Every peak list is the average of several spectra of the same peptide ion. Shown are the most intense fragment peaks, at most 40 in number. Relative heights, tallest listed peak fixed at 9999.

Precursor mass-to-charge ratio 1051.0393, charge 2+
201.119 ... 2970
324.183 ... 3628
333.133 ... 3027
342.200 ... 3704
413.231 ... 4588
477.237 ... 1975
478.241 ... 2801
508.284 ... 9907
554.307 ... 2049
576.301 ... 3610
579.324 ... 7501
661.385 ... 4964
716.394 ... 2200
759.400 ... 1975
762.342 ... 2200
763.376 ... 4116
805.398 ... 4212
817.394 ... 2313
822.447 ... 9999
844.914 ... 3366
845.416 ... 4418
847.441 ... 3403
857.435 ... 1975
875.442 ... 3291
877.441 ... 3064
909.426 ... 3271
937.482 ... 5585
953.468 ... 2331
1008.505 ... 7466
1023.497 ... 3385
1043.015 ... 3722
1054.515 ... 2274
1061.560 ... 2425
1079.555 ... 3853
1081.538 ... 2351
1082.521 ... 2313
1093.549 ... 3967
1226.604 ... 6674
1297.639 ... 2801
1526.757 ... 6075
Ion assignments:
201.119  a2
324.183  b3-H2O
342.200  b3
413.231  b4
508.284  y4
576.301  b5
579.324  y5
661.385  y6-NH3
763.376  y15 2+
805.398  y8-NH3
822.447  y8
844.914  y16 2+
845.416  y16 2+ M+1
847.441  a8
857.435  b8-H2O
875.442  b8
937.482  y9
1008.505  y10
1061.560  y11-H2O
1079.555  y11
1093.549  b10
1226.604  y12
1297.639  y13
Top hit: EVLAYLDAFAADSGVAPHVR, 99%
Formula: C95H145N25O29
Backbone bonds with an ion: 11 of 19
Residues whose order the peaks leave open: E1-L3, L6-D7, S13-V15, P17-R20

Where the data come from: Sample origin: Zea mays. Fragment ions were generated by CID.